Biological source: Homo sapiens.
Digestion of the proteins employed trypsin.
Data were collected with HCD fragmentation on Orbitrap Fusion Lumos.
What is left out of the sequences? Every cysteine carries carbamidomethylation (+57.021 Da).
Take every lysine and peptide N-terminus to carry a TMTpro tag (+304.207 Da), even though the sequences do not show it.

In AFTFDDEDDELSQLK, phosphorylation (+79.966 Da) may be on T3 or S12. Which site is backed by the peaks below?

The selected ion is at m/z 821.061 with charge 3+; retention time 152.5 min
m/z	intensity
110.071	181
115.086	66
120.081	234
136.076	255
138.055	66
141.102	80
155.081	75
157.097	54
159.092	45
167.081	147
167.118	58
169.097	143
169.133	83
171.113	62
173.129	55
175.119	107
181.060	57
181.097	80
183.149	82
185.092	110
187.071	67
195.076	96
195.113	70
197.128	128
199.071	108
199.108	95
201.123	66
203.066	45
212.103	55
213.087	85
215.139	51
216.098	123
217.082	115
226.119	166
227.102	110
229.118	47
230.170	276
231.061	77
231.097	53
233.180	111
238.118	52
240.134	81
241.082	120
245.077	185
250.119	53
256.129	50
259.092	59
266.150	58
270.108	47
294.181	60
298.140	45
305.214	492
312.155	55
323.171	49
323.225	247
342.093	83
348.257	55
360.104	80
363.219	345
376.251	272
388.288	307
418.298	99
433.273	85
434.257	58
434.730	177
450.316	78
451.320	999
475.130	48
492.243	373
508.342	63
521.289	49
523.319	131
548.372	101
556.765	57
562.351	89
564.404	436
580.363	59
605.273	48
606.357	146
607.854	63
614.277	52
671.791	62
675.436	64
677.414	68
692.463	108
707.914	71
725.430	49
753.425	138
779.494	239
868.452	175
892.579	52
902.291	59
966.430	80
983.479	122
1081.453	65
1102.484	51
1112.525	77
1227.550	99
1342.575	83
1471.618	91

Result: site T3, AFT[Phospho]FDDEDDELSQLK. For y4 at 779.494, b5 at 966.430 and b6 at 1081.453, T3 gives a match and placement on S12 gives none.

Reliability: firm, 99%
Fragment annotation: 451.320 y1 | 564.404 y2 | 692.463 y3 | 779.494 y4 | 892.579 y5 | 376.251 b1 | 523.319 b2 | 966.430 b5 | 1081.453 b6 | 675.436 y3-NH3 | 606.357 b3-H3PO4 | 753.425 b4-H3PO4 | 868.452 b5-H3PO4 | 983.479 b6-H3PO4 | 1112.525 b7-H3PO4 | 1227.550 b8-H3PO4 | 1342.575 b9-H3PO4 | 1471.618 b10-H3PO4 | 348.257 a1 | 342.093 DDE-H2O internal | 360.104 DDE internal | 475.130 DDED internal | 120.081 immonium F | 305.214 tag ion